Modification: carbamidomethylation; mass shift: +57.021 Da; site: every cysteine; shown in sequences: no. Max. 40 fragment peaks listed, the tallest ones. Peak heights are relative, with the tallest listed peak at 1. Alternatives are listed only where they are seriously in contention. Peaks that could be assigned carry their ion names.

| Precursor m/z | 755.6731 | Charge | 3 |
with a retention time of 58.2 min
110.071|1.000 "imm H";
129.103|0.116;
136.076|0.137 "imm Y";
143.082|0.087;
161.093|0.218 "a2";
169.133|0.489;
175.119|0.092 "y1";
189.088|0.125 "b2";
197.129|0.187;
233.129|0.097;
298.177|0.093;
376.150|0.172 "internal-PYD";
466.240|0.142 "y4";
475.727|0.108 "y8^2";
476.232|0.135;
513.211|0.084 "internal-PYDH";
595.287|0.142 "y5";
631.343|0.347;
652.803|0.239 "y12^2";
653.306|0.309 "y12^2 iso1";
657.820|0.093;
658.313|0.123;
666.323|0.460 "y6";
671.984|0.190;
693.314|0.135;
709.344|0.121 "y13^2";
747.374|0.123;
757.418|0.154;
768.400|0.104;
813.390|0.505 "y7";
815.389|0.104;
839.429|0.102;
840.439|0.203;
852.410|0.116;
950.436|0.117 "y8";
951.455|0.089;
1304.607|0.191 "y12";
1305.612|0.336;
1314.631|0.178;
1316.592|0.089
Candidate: TSPYDHM[+15.9949]LPGAEHFAEYAGR (confidence 0.90)
Monoisotopic mass: 2263.9957 Da; Mass error: +0.8 ppm; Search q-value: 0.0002; Protein: 3-mercaptopyruvate sulfurtransferase (MPST, P25325); Order not fixed by the main ion series: T1-S2, P3-M7, P9-E12, Y17-G19

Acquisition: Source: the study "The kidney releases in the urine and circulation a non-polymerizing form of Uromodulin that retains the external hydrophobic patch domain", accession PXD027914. The sample analysed here came from Homo sapiens. The sample: material: urine; method: Orbitrap Exploris 480, FAIMS 3 compensation voltages, 180 min gradient. Digestion protease: trypsin. Fragmentation type: HCD.